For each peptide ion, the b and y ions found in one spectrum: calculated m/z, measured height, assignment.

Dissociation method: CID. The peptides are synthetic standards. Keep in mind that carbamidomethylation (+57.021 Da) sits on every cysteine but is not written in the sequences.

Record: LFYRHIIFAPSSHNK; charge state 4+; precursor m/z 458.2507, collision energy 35
131.081 1 y2(2+)
147.113 2 y1
191.431 3 y5(3+)
243.127 4 y4(2+)
247.461 1 y7(3+)
261.156 13 y2
261.160 13 b2
277.494 3 b6(3+)
286.643 1 y5(2+)
296.484 1 y8(3+)
315.189 1 b7(3+)
334.179 2 y9(3+)
335.169 24 y6(2+)
359.195 10 b5(2+)
370.688 7 y7(2+)
371.873 5 y10(3+)
398.215 6 y3
415.737 39 b6(2+)
420.241 3 b10(3+)
424.223 2 b3
444.222 20 y8(2+)
449.252 100 b11(3+)
469.593 2 y12(3+)
472.279 19 b7(2+)
478.263 1 b12(3+)
485.247 8 y4
500.764 17 y9(2+)
523.948 9 y13(3+)
523.949 9 b13(3+)
545.813 18 b8(2+)
557.306 5 y10(2+)
561.963 12 b14(3+)
572.279 11 y5
572.970 18 y14(3+)
580.324 3 b4
581.332 58 b9(2+)
625.836 1 y11(2+)
629.858 4 b10(2+)
669.331 15 y6
673.374 3 b11(2+)
717.383 16 b5
740.369 6 y7
785.418 1 y13(2+)
785.420 1 b13(2+)
830.467 4 b6
842.441 1 b14(2+)
887.437 4 y8
943.551 1 b7
1000.521 1 y9
1161.657 1 b9

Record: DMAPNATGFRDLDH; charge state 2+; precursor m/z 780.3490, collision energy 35
247.075 2 b2
271.104 3 y2
318.112 1 b3
384.188 5 y3
415.165 1 b4
430.206 1 y7(2+)
480.730 1 y8(2+)
499.215 3 y4
516.249 1 y9(2+)
529.208 1 b5
531.245 1 b10(2+)
573.270 2 y10(2+)
600.245 3 b6
621.797 100 y11(2+)
645.301 1 b12(2+)
655.316 6 y5
657.315 33 y12(2+)
701.292 4 b7
702.814 3 b13(2+)
722.836 34 y13(2+)
758.314 12 b8
802.384 4 y6
859.406 18 y7
905.382 1 b9
960.453 15 y8
1031.490 7 y9
1061.483 4 b10
1145.533 4 y10
1176.510 8 b11
1242.586 15 y11
1289.594 9 b12
1313.623 1 y12
1404.621 22 b13

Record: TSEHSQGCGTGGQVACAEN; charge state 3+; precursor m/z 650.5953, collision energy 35
228.098 1 b4(2+)
262.103 13 y2
318.130 1 b3
333.140 13 y3
335.643 2 b6(2+)
364.154 1 b7(2+)
444.169 5 b8(2+)
455.188 2 b4
472.680 6 b9(2+)
493.171 44 y4
523.204 21 b10(2+)
542.221 2 b5
551.715 9 b11(2+)
564.208 59 y5
580.225 10 b12(2+)
644.255 7 b13(2+)
663.277 14 y6
670.279 3 b6
693.789 98 b14(2+)
727.301 2 b7
729.307 100 b15(2+)
791.335 5 y7
848.357 8 y8
881.349 1 y17(2+)
887.331 3 b8
905.378 9 y9
924.865 1 y18(2+)
944.353 1 b9
1006.426 1 y10
1045.400 4 b10
1063.447 5 y11
1102.422 3 b11
1223.478 1 y12
1280.499 1 y13

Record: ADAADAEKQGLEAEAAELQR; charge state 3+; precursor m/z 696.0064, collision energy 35
258.108 4 b3
303.178 14 y2
329.146 2 b4
344.193 2 y6(2+)
408.714 4 y7(2+)
416.262 38 y3
444.173 11 b5
444.233 11 y8(2+)
479.217 2 b10(2+)
508.754 8 y9(2+)
515.210 8 b6
535.759 7 b11(2+)
545.304 70 y4
565.296 5 y10(2+)
593.807 1 y11(2+)
600.281 33 b12(2+)
616.341 71 y5
635.799 43 b13(2+)
644.252 17 b7
657.836 4 y12(2+)
687.378 100 y6
700.320 1 b14(2+)
721.884 8 y13(2+)
735.839 69 b15(2+)
771.358 66 b16(2+)
772.347 11 b8
786.405 5 y14(2+)
816.421 35 y7
821.923 9 y15(2+)
835.879 54 b17(2+)
879.437 21 y16(2+)
887.458 20 y8
892.421 74 b18(2+)
900.406 6 b9
950.474 6 y18(2+)
956.450 59 b19(2+)
957.427 12 b10
1016.501 15 y9
1070.511 9 b11
1129.585 1 y10
1186.606 2 y11
1199.554 8 b12
1270.591 3 b13
1314.665 1 y12
1399.634 2 b14